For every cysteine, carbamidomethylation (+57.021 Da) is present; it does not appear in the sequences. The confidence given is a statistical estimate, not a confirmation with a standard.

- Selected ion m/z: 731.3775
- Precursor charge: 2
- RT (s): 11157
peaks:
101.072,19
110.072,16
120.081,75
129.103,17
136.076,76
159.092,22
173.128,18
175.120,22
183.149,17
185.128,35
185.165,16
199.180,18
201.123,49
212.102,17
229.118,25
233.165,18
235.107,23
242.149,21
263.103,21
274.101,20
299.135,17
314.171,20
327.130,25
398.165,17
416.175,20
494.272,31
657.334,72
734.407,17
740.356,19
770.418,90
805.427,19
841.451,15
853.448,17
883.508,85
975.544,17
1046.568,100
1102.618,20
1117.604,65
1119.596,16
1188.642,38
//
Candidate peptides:
1) GN[+0.9840]TAAYLLYAFTR, firm
Molecular formula: C68H100N16O20; Calculated monoisotopic mass: 1460.7300 Da; Explained intensity: 60%; Backbone bonds with an ion: 8 of 12; Species: Homo sapiens; Precursor neutral mass: 1460.740 Da
Assigned peaks:
175.12: y1
494.27: y4
657.33: y5
770.42: y6
883.51: y7
1046.57: y8
1117.60: y9
1188.64: y10
274.10: b3
416.18: b5
327.13: b4-18
398.17: b5-18
235.11: internal-AY
120.08: F immonium
136.08: Y immonium

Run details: This sample is of Homo sapiens origin. Conditions of this sample: material: prostate tissue, FFPE radical prostatectomy; extract: whole cell protein extract, FASP digest; method: super-SILAC spike-in, SAX fractionation, Q Exactive. Proteins were subjected to digestion with trypsin. Fragmentation | HCD.